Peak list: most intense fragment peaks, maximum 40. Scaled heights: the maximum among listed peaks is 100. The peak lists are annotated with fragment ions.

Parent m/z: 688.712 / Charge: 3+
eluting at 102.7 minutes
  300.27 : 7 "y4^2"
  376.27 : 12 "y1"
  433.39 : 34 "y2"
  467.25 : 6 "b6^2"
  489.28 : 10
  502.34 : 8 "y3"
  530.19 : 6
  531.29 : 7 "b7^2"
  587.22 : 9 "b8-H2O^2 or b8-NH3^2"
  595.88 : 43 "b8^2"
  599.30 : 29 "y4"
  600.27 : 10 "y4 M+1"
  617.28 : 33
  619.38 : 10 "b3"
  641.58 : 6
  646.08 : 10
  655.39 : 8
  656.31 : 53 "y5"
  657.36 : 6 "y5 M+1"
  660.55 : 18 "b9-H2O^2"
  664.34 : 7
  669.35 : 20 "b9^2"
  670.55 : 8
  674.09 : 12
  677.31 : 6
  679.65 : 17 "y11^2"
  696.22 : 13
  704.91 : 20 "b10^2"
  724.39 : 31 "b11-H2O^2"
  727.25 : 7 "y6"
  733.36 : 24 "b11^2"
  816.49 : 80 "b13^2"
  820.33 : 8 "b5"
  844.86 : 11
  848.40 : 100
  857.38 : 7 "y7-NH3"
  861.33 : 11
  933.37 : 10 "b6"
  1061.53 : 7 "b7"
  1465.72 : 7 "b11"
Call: [TMT6plex]-ELFSNLQEFAGPS[Dehydrated]GK[TMT6plex]
Match confidence: 90%
Other contenders: none
Modified residues: a TMT 6/10/11-plex tag on the N-terminus, dehydration on S13 and a TMT 6/10/11-plex tag on K15; Formula: C89[13C]8H148N20[15N]2O27; Explained intensity: 67%; Backbone bonds with an ion: 12 of 14; Precursor neutral mass: 2063.114 Da

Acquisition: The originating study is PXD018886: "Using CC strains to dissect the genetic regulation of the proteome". Organism: Mus musculus. Recorded for this sample: material: liver; strain: Collaborative Cross inbred strains (mixed); mixed: 10 Collaborative Cross mice of both sexes plus pooled reference channel. Protease used: trypsin. The spectra come from Orbitrap Fusion Lumos, and fragmentation was by CID. The fragment scans are low resolution (about ±0.5 m/z).